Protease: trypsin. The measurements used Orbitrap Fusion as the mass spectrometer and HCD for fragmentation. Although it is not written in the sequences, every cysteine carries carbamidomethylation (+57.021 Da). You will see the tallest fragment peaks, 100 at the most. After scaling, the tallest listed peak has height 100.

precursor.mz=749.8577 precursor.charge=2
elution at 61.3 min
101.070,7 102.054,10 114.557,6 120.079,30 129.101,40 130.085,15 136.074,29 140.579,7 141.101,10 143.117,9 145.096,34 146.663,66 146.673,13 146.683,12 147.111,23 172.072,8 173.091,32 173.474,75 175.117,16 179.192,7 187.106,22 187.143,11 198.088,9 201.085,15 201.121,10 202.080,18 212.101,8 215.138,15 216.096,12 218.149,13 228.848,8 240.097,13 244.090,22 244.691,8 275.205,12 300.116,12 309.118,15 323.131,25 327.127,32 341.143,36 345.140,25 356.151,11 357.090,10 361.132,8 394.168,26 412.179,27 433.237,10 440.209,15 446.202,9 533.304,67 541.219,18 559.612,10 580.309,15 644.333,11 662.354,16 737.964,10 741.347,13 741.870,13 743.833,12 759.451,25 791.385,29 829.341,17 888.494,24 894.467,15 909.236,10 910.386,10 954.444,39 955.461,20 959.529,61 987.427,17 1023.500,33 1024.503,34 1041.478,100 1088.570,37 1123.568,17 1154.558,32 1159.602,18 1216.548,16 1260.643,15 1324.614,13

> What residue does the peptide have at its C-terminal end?
Lysine (K)

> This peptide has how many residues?
Peptide length = 14 residues.

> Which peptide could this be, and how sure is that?
GDATLSYEEPAFAK, 99%

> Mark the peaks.
y9 1041.478, y5 533.304, y1-H2O 129.101, y8 954.444, y10 1154.558, b4-H2O 327.127, Imm-F 120.079, Imm-Y 136.074, y7 791.385, b4 345.140, y1 147.111, b3 244.090, y6 662.354, b5-H2O 440.209, y1-NH3 130.085, prec-NH3(2+) 741.347, y2 218.149, a3 216.096, y6-H2O 644.333, Imm-E 102.054, y2-NH3 201.121

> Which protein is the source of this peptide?
EMI domain-containing 1-like isoform X2 (ROHU_016474, A0A498NJN8), residues 749 to 762 (not unique: other genes encoding it, 1).